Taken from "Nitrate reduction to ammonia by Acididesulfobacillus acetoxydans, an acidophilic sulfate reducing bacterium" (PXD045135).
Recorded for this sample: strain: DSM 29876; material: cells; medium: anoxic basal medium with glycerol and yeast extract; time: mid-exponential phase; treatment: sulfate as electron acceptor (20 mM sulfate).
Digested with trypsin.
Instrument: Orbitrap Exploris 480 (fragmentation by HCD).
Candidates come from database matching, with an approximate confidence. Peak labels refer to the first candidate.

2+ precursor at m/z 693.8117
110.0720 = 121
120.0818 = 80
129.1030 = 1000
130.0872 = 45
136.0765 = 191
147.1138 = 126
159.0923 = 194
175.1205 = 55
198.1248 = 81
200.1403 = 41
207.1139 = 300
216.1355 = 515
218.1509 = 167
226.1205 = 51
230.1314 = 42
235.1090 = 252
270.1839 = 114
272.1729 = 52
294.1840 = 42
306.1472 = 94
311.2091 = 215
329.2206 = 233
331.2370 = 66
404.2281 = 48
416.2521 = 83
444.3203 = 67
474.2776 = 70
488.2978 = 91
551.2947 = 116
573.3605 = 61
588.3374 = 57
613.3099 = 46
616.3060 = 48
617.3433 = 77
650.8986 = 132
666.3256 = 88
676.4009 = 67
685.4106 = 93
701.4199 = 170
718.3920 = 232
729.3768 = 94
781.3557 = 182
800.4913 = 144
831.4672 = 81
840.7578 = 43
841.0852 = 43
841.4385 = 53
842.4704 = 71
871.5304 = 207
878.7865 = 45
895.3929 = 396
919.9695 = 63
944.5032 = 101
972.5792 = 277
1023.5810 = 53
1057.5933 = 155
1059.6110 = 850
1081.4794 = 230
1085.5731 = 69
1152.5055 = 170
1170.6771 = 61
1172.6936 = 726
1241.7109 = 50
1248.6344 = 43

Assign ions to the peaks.
y1 +R at 175.12, y4 +SAA at 404.23, y5 +F at 551.29, y6 +D at 666.33, y7 +D at 781.36, y8 +N at 895.39, y9 +W at 1081.48, y10 +A at 1152.51, b2 +SF at 235.11, b3 +A at 306.15, a2 at 207.11, F immonium at 120.08, W immonium at 159.09

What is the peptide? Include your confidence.
SFAWNDDFSAAR
Posterior probability: 99%
Looks chimeric with: SKLSTAVQELIAK, 2+, precursor 694.41. Ions: y1 at 147.11, b2 at 216.14, y2 at 218.15, b3 at 329.22, y3 at 331.24, b4 at 416.25, y4 at 444.32, y5 at 573.36, b6 at 588.34, y6 at 701.42, y7 at 800.49, y8 at 871.53, y9 at 972.58, b10 at 1057.59, y10 at 1059.61, b11 at 1170.68, y11 at 1172.69, b12 at 1241.71